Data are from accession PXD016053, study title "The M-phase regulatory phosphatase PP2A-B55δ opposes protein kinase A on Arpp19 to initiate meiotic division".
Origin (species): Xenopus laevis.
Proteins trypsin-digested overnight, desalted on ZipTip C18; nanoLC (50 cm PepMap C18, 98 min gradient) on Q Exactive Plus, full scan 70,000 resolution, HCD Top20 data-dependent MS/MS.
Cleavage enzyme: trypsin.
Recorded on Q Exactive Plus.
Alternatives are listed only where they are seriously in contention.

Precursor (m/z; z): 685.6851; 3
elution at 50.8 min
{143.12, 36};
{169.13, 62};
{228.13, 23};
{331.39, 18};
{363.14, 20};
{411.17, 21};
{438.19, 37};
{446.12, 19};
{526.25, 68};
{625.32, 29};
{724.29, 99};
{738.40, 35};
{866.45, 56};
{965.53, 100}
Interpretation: AVPQDDGPNPVVQIVYSEK
How sure: highly likely, 90%
Mods: none; Calculated monoisotopic mass: 2054.0320 Da; Backbone bonds with an ion: 5 of 18; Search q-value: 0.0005; Protein: Protein farnesyltransferase/geranylgeranyltransferase type-1 subunit alpha (fnta.S, A9ULW7); Taxon: Xenopus laevis; Observed mass: 2054.033 Da; Order not shown by the fragments: A1-V11, Y16-K19
Fragment assignments:
526.25 → y4
625.32 → y5
738.40 → y6
866.45 → y7
965.53 → y8
143.12 → a2
228.13 → internal VQ